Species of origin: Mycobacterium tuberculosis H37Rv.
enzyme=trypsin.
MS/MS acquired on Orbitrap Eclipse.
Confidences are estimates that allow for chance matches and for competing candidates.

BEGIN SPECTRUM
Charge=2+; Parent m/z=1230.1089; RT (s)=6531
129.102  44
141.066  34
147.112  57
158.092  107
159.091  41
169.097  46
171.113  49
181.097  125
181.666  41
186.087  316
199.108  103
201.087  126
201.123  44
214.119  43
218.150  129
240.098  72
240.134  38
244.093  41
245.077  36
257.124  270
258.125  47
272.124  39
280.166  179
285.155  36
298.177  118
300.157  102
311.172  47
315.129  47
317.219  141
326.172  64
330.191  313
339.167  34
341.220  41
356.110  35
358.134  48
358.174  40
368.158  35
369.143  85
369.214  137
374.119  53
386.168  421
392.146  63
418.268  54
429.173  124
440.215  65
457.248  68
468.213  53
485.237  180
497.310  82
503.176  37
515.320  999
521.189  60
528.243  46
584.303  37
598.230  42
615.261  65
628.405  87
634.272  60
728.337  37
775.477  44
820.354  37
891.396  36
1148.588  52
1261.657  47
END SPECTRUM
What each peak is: 147.112 = y1+ +K | 218.150 = y2+ +A | 317.219 = y3+ +V | 418.268 = y4+ +T | 515.320 = y5+ +P | 628.405 = y6+ +I | 775.477 = y7+ +F | 1148.588 = y10+ +EDE | 1261.657 = y11+ +I | 186.087 = b2+ +NA | 257.124 = b3+ +A | 386.168 = b4+ +E | 485.237 = b5+ +V | 584.303 = b6+ +V | 129.102 = y1-H2O+ | 201.123 = y2-NH3+ | 497.310 = y5-H2O+ | 240.098 = b3-NH3+ | 368.158 = b4-H2O+ | 369.143 = b4-NH3+ | 468.213 = b5-NH3+ | 158.092 = a2+ | 358.174 = a4+ | 171.113 = internal VA | 181.097 = internal PT-H2O | 199.108 = internal PT | 201.087 = internal AE | 214.119 = internal VN | 244.093 = internal DQ | 245.077 = internal ED | 258.125 = internal AW | 272.124 = internal AAE | 280.166 = internal PTV-H2O | 298.177 = internal PTV | 300.157 = internal AEV | 315.129 = internal DQA | 356.110 = internal EDE-H2O | 358.134 = internal NDQ | 369.214 = internal PTVA | 374.119 = internal EDE | 392.146 = internal DEF | 429.173 = internal NDQA | 521.189 = internal EDEF | 159.091 = W immonium
Candidates, best first:
1. NAAEVVNDQAWIEDEFIPTVAK 0.99
Formula: C110H167N27O37; Monoisotopic mass: 2458.2016 Da; Share of listed intensity explained: 81%; Bonds covered: 14 of 21; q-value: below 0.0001; Protein's organism: Mycobacterium tuberculosis; Measured neutral mass: 2458.203 Da; Order not shown by the fragments: N1-A2, N7-W11, E13-E15